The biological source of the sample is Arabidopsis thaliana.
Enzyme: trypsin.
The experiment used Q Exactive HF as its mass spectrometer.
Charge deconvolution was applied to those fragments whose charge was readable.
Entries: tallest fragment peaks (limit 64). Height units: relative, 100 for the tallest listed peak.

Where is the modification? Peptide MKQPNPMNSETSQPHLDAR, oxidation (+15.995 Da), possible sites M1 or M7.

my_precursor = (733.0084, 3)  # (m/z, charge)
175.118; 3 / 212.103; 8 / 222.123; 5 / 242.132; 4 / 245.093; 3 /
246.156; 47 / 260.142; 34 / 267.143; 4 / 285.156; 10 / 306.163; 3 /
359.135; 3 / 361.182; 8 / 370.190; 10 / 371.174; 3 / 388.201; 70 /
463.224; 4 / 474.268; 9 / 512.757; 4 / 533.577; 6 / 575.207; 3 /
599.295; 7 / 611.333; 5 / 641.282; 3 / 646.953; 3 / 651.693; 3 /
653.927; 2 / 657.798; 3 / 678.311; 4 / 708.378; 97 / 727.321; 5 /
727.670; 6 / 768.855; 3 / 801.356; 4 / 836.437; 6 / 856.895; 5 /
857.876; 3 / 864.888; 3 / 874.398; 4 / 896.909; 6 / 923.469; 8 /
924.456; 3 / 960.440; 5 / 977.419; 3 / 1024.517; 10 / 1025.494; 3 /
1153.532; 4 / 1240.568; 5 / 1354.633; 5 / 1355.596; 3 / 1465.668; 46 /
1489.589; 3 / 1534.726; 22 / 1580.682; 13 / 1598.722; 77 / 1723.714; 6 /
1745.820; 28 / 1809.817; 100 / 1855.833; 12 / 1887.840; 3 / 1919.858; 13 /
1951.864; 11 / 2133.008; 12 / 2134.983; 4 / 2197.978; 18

Modified at M7: MKQPNPM[Oxidation]NSETSQPHLDAR. A fit to b3 at 388.201, y14 at 1598.722 and y16 at 1809.817 is obtained with M7 and not with M1.

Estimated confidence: 99%
Assignments: 175.118 = y1 +R, 246.156 = y2 +A, 361.182 = y3 +D, 474.268 = y4 +L, 306.163 = y5++ +H, 708.378 = y6 +P, 836.437 = y7 +Q, 923.469 = y8 +S, 1024.517 = y9 +T, 512.757 = y9++, 1354.633 = y12 +NSE, 1598.722 = y14 +PM[Oxidation], 1809.817 = y16 +PN, 260.142 = b2 +MK, 388.201 = b3 +Q, 599.295 = b5 +PN, 1951.864 = b17, 1534.726 = y14-CH4SO, 1745.820 = y16-CH4SO, 1919.858 = y17-H2O, 960.440 = y17-H2O++, 242.132 = b2-H2O, 370.190 = b3-H2O, 371.174 = b3-NH3, 212.103 = internal-PN, 245.093 = internal-PM[Oxidation]